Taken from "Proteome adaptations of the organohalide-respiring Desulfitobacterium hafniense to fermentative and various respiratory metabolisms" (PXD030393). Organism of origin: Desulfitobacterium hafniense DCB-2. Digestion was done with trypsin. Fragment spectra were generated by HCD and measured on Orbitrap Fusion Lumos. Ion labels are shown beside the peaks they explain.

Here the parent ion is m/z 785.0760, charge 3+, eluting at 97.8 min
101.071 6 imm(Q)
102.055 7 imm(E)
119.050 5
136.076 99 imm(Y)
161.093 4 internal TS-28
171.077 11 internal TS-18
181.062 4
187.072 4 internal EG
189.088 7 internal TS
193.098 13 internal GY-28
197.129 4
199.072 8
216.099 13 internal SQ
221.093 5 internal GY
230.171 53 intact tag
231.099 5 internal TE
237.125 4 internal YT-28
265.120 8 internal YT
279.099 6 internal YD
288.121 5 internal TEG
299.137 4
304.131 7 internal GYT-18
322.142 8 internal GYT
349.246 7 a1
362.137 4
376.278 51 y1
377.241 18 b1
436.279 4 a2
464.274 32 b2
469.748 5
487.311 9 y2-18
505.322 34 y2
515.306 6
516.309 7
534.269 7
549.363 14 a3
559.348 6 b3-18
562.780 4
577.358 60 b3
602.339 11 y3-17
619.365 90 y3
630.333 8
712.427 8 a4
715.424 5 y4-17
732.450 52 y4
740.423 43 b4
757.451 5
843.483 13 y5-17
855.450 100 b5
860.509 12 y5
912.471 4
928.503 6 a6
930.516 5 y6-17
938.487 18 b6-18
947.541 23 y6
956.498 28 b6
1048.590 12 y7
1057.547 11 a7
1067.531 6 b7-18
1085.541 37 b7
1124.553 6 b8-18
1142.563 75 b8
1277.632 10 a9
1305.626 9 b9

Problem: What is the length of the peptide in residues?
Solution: It contains 16 residues.

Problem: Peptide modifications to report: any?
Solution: Yes - a TMT 6/10/11-plex tag on the N-terminus and a TMT 6/10/11-plex tag on K16.

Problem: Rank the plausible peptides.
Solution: [+229.1629]-FSLYDTEGYTSQLNEK[+229.1629] [almost certain]

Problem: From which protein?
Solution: Nitrite and sulphite reductase 4Fe-4S region (Dhaf_0868, B8FX45), residues 228 to 243.